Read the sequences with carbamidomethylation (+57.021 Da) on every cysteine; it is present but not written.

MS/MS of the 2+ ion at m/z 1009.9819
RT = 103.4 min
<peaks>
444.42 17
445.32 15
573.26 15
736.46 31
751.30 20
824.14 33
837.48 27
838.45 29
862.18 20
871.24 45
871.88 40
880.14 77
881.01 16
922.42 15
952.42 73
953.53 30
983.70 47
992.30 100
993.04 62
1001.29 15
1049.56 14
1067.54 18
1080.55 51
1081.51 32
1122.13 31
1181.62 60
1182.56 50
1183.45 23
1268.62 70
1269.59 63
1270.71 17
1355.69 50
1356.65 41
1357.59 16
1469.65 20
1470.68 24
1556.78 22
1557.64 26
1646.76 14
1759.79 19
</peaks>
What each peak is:
444.42 y4
573.26 y5
736.46 y6
837.48 y7
952.42 y8
1080.55 y9
1181.62 y10
1268.62 y11
1355.69 y12
1469.65 y13
1556.78 y14
880.14 y16++
751.30 b7
838.45 b8
1067.54 b10
1646.76 b15
1759.79 b16
922.42 b9-NH3
1049.56 b10-H2O
1557.64 b14-H2O
1001.29 precursor-H2O++
953.53 y8 M+1
1081.51 y9 M+1
1269.59 y11 M+1
1356.65 y12 M+1
ID: FLSDSNSSTQDTYEALIK, firm, 99%
PTMs: none
Molecular formula: C87H135N21O34
Calculated monoisotopic mass: 2017.9480 Da
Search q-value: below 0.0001
Order not fixed by the main ion series: F1-L2, S3-D4, I17-K18

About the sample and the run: The origin of the sample is Magallana gigas. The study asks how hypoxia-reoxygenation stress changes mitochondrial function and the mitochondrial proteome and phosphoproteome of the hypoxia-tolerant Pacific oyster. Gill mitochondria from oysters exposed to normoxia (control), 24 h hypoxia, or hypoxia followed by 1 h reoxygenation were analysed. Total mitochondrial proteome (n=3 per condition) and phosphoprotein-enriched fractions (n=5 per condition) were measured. Sample details: material: gill mitochondria; extract: phosphoprotein-enriched mitochondrial proteins. The protein sample was treated with trypsin for digestion. Fragmentation: CID. Fragment m/z values are accurate only to about 0.5.